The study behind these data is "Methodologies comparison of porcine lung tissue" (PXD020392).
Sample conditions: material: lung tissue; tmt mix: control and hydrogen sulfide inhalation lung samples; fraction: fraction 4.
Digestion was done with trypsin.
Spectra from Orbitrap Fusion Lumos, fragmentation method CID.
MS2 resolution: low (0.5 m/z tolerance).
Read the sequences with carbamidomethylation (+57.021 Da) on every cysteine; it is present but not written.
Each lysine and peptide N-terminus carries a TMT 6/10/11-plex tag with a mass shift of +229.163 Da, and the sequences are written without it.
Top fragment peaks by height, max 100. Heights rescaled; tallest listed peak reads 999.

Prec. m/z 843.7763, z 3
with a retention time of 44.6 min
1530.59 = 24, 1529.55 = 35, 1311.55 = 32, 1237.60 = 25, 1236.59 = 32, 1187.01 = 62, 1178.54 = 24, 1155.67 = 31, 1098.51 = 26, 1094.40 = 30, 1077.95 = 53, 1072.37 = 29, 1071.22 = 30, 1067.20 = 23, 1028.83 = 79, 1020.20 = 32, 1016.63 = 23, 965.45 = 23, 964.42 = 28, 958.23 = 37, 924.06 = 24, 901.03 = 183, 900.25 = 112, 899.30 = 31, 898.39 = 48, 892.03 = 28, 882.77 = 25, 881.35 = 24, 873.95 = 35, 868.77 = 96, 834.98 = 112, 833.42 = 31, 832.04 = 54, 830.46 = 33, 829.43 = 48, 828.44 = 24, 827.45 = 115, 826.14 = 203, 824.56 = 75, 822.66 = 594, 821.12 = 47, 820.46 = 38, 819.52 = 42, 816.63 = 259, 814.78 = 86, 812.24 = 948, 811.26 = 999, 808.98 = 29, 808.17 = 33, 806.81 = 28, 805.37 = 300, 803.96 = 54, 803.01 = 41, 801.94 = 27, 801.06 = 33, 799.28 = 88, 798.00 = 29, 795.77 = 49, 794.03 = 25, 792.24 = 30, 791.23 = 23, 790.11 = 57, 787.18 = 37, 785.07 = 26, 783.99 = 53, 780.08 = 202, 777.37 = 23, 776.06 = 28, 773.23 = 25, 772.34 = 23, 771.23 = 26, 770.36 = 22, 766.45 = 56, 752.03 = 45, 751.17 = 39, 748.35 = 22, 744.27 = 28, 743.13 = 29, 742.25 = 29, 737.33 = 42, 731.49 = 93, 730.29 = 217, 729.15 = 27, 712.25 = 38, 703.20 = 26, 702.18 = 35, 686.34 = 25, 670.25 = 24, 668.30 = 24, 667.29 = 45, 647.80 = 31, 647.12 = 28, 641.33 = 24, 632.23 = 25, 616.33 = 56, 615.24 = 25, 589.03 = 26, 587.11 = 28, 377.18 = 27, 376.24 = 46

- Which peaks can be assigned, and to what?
  y1 +K at 376.24; y3 +YQ at 667.29; y4 +V at 766.45; y11^2 at 816.63; y13^2 +PA at 900.25; b4 at 615.24; b5 +D at 730.29; b6 +P at 827.45; b7 +A at 898.39; b10 +PLQ at 1236.59; y3 isotope at 668.30; b5 isotope at 731.49; b6 isotope at 828.44; b7 isotope at 899.30; b10 isotope at 1237.60

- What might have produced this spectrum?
  * LGQSDPAPLQHQM[Oxidation]DVYQK | 99%

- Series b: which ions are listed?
  b4, b5, b6, b7 and b10.

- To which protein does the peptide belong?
  Transketolase (TKT, A0A8D2BKD7), residues 299 to 316 (shared; other genes: 3).